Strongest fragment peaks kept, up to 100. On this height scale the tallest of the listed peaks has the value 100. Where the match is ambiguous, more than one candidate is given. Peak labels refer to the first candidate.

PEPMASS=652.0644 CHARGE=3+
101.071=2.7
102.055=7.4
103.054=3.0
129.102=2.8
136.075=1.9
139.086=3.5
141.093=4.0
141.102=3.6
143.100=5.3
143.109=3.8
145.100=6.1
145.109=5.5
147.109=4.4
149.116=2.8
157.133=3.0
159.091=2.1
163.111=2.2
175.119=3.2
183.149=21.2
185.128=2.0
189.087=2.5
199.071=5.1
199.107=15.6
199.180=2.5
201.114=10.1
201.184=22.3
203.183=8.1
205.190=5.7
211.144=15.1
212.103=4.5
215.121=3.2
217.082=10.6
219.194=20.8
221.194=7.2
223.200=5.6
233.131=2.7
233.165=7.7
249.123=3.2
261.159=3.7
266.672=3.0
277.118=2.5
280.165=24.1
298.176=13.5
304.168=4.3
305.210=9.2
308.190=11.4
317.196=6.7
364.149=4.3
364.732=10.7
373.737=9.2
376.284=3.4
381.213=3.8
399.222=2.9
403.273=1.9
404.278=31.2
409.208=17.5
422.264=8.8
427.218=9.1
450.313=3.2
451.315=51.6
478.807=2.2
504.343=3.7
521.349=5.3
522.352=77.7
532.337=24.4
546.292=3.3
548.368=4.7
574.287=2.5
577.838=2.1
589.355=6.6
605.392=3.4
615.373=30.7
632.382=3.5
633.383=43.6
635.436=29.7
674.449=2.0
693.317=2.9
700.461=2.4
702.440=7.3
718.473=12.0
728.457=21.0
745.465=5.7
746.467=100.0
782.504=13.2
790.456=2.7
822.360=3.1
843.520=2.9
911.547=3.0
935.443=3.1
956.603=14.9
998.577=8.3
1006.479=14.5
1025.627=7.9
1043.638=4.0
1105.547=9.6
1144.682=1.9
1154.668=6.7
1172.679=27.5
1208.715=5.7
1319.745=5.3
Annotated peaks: 746.47 b4; 522.35 y2; 451.32 y1; 633.38 b3; 404.28 b1; 615.37 b3-H2O; 635.44 y3; 1172.68 b8; 532.34 b2; 280.17 int. PLS-H2O; 183.15 int. LP-CO; 728.46 b4-H2O; 211.14 int. LP; 956.60 b6; 298.18 int. PLS; 782.50 y4; 718.47 a4; 217.08 int. SE; 305.21 whole tag; 427.22 int. PLSE; 998.58 y6; 1025.63 b7-H2O; 233.17 int. FL-CO; 102.06 immonium E; 1154.67 b8-H2O; 1208.72 y8; 1319.75 b9; 199.07 int. SE-H2O; 364.15 int. SEF; 1043.64 b7; 261.16 int. FL; 504.34 a2; 376.28 a1; 605.39 a3; 249.12 int. EF-CO; 157.13 int. LA-CO; 911.55 y5; 843.52 b5; 101.07 immonium Q; 277.12 int. EF; 574.29 int. PLSEF; 189.09 int. SE-CO; 185.13 int. LA; 1144.68 a8
First choice: [iTRAQ8plex]-VQTLPLSEFLAK[iTRAQ8plex] [almost certain]
Modifications: an iTRAQ 8-plex tag on the N-terminus and an iTRAQ 8-plex tag on K12; Elemental formula: C77[13C]14H152N20[15N]2O24; Monoisotopic mass: 1953.1760 Da; Intensity explained: 68%

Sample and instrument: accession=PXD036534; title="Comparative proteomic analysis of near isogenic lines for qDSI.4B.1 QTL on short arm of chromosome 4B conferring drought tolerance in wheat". Taxon: Triticum aestivum. The sample: strain: near-isogenic line pair qDSI.4B.1-8; material: flag leaf; time: 7 days after anthesis; fraction: 8. The digestion used trypsin. Run on Q Exactive HF.